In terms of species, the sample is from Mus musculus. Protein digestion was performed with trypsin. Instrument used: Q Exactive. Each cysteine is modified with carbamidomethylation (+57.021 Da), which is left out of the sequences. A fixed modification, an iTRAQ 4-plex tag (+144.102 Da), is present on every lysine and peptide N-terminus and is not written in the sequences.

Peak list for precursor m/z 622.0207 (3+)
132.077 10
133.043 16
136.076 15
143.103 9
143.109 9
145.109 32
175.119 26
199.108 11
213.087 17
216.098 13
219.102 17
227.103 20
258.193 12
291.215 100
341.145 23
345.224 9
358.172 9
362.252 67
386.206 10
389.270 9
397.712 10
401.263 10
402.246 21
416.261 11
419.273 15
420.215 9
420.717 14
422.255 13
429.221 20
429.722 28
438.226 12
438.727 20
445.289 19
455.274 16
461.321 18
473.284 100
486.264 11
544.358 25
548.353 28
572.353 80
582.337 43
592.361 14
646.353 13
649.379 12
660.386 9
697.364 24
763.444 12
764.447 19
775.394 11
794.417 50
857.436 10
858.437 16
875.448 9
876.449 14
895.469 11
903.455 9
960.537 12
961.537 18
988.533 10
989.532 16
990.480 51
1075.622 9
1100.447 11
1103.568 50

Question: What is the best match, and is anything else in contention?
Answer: {"RGNNTTSLLSQSVAK": "very strong"}

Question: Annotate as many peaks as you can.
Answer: intact tag = 145.109, y1 = 291.215, y2-NH3 = 345.224, y2 = 362.252, int(QSVA) = 386.206, b7-H2O^2 = 429.221, b7^2 = 438.226, y3 = 461.321, y4 = 548.353, y6 = 763.444, b7-H2O = 857.436, b7 = 875.448, a8 = 960.537, b8 = 988.533

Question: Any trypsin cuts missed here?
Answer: Missed sites: 1, after R1.

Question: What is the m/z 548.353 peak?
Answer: The m/z 548.353 peak is y4, meaning the last 4 residues (SVAK), charge 1+.